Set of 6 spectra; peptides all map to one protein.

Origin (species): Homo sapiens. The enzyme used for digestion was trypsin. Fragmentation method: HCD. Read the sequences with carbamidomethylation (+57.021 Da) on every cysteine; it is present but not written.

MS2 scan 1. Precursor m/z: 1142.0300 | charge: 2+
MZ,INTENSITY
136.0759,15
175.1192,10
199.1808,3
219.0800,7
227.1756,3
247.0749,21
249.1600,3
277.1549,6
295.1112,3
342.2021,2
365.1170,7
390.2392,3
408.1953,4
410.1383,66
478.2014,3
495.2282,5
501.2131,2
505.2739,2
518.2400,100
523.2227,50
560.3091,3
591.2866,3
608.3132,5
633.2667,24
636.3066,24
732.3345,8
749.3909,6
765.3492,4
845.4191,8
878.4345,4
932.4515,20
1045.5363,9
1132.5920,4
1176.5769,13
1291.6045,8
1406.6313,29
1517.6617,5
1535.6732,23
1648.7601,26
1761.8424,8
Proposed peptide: DMYLILENDMLSLVDPMDR, fairly high
Peak labels:
- 136.0759: imm. Y
- 175.1192: y1
- 199.1808: LI-CO internal
- 219.0800: a2
- 227.1756: LI internal
- 247.0749: b2
- 249.1600: YL-CO internal
- 277.1549: YL internal
- 295.1112: MY internal
- 390.2392: YLI internal
- 408.1953: MYL internal
- 410.1383: b3
- 495.2282: a4
- 501.2131: y4-NH3
- 518.2400: y4
- 523.2227: b4
- 608.3132: a5
- 633.2667: y5
- 636.3066: b5
- 732.3345: y6
- 749.3909: b6
- 845.4191: y7
- 878.4345: b7
- 932.4515: y8
- 1045.5363: y9
- 1176.5769: y10
- 1291.6045: y11
- 1517.6617: y13-NH3

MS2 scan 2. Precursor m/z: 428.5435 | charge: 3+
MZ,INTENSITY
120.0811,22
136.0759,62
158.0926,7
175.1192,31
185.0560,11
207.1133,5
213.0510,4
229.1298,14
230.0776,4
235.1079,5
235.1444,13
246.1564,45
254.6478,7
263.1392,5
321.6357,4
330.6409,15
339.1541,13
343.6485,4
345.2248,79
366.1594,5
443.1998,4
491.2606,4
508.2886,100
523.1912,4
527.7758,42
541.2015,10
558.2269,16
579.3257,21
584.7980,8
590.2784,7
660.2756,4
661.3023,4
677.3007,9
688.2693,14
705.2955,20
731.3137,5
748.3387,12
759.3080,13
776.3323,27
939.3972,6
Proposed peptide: DNGRDFAYVAR, high
Peak labels:
- 120.0811: imm. F
- 136.0759: imm. Y
- 158.0926: y1-NH3
- 175.1192: y1
- 207.1133: AY-CO internal
- 213.0510: b2-NH3
- 229.1298: y2-NH3
- 230.0776: b2
- 235.1079: AY internal
- 235.1444: YV-CO internal
- 246.1564: y2
- 254.6478: y4(2+)
- 263.1392: YV internal
- 345.2248: y3
- 443.1998: b4
- 491.2606: y4-NH3
- 508.2886: y4
- 527.7758: y9(2+)
- 541.2015: b5-NH3
- 558.2269: b5
- 579.3257: y5
- 584.7980: y10(2+)
- 677.3007: a6
- 688.2693: b6-NH3
- 705.2955: b6
- 748.3387: a7
- 759.3080: b7-NH3
- 776.3323: b7
- 939.3972: b8

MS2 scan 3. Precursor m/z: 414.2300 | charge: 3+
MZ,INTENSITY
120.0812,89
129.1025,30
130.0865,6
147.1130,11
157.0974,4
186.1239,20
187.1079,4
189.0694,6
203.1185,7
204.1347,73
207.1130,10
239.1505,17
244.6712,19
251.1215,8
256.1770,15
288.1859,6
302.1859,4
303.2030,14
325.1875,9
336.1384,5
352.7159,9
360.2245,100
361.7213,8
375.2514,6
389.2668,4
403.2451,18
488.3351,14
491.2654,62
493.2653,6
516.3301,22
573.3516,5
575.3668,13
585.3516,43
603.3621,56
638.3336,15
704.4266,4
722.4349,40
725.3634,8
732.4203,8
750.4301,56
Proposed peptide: VRFLSFMGVGK, fairly high
Peak labels:
- 120.0812: b2-NH3(2+)
- 129.1025: y1-H2O
- 130.0865: y1-NH3
- 147.1130: y1
- 157.0974: GV internal
- 186.1239: y2-H2O
- 187.1079: y2-NH3
- 189.0694: MG internal
- 204.1347: y2
- 239.1505: b2-NH3
- 256.1770: b2
- 302.1859: b5(2+)
- 303.2030: y3
- 336.1384: FMG internal
- 360.2245: y4
- 375.2514: a3
- 403.2451: b3
- 488.3351: a4
- 491.2654: y5
- 493.2653: y9(2+)
- 516.3301: b4
- 575.3668: a5
- 585.3516: b5-H2O
- 603.3621: b5
- 638.3336: y6
- 722.4349: a6
- 725.3634: y7
- 732.4203: b6-H2O
- 750.4301: b6

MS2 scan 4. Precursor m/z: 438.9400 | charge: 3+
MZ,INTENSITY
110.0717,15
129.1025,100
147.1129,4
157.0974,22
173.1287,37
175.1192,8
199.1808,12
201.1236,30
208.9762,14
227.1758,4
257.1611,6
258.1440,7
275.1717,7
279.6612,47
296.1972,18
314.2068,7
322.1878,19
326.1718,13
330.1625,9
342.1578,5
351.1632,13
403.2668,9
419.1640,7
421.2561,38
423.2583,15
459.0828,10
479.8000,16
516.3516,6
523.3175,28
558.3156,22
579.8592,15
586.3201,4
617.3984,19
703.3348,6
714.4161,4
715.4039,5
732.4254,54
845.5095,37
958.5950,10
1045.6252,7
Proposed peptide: GVLSLIDTLKQK, high
Peak labels:
- 129.1025: a2
- 147.1129: y1
- 157.0974: b2
- 173.1287: LS-CO internal
- 199.1808: LI-CO internal
- 201.1236: LS internal
- 227.1758: LI internal
- 257.1611: y2-H2O
- 258.1440: y2-NH3
- 275.1717: y2
- 296.1972: LSL-H2O internal
- 314.2068: LSL internal
- 403.2668: y3
- 423.2583: y7(2+)
- 479.8000: y8(2+)
- 516.3516: y4
- 523.3175: y9(2+)
- 579.8592: y10(2+)
- 617.3984: y5
- 714.4161: y6-H2O
- 715.4039: y6-NH3
- 732.4254: y6
- 845.5095: y7
- 958.5950: y8
- 1045.6252: y9

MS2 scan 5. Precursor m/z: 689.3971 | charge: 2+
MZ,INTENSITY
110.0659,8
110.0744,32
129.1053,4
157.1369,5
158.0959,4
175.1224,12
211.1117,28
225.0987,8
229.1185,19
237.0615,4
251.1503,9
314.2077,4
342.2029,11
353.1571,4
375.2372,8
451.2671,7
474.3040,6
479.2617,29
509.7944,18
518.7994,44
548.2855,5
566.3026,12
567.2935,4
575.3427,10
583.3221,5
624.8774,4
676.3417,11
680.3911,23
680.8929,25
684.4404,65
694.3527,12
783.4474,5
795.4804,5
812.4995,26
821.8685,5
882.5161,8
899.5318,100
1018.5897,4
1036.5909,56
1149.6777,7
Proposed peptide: (ac)-SVLHSQPIVSIR, high
Peak labels:
- 225.0987: HS internal
- 229.1185: b2
- 251.1503: LH internal
- 314.2077: a3
- 342.2029: b3
- 353.1571: HSQ internal
- 375.2372: y3
- 451.2671: a4
- 474.3040: y4
- 479.2617: b4
- 509.7944: y9-H2O(2+)
- 518.7994: y9(2+)
- 548.2855: b5-H2O
- 575.3427: y10(2+)
- 624.8774: y11(2+)
- 676.3417: b6-H2O
- 680.3911: p-H2O(2+)
- 680.8929: p-H2O(2+) isotope
- 684.4404: y6
- 694.3527: b6
- 795.4804: y7-NH3
- 812.4995: y7
- 899.5318: y8
- 1018.5897: y9-H2O
- 1036.5909: y9
- 1149.6777: y10

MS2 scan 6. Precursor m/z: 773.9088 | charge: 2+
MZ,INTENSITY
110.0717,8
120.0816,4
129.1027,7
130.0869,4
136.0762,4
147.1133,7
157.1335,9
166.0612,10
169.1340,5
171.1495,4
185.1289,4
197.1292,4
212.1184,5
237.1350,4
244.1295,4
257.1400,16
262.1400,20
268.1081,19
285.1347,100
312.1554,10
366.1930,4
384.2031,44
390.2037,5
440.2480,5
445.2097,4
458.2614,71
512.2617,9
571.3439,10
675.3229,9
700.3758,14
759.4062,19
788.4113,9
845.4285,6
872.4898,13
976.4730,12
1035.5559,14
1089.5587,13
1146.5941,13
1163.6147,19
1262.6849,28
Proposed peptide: FHVQYLGMLPVDK, high
Peak labels:
- 110.0717: imm. H
- 120.0816: imm. F
- 129.1027: y1-H2O
- 130.0869: y1-NH3
- 136.0762: imm. Y
- 147.1133: y1
- 169.1340: PV-CO internal
- 197.1292: PV internal
- 237.1350: HV internal
- 244.1295: y2-H2O
- 257.1400: a2
- 262.1400: y2
- 285.1347: b2
- 312.1554: PVD internal
- 366.1930: b3-H2O
- 384.2031: b3
- 440.2480: y4-H2O
- 458.2614: y4
- 512.2617: b4
- 571.3439: y5
- 675.3229: b5
- 700.3758: y12(2+)
- 759.4062: y7
- 788.4113: b6
- 845.4285: b7
- 872.4898: y8
- 976.4730: b8
- 1035.5559: y9
- 1089.5587: b9
- 1146.5941: y10-NH3
- 1163.6147: y10
- 1262.6849: y11

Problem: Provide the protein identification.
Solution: Amyloid beta precursor protein binding family B member 2 (APBB2, Q92870).

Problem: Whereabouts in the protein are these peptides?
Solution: DMYLILENDMLSLVDPMDR (469-487), SVLHSQPIVSIR (488-499), DNGRDFAYVAR (506-516), FHVQYLGMLPVDK (590-602), VRFLSFMGVGK (654-664), GVLSLIDTLKQK (740-751).

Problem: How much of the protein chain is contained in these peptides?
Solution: The coverage comes to 78 of 758 residues, or 10%.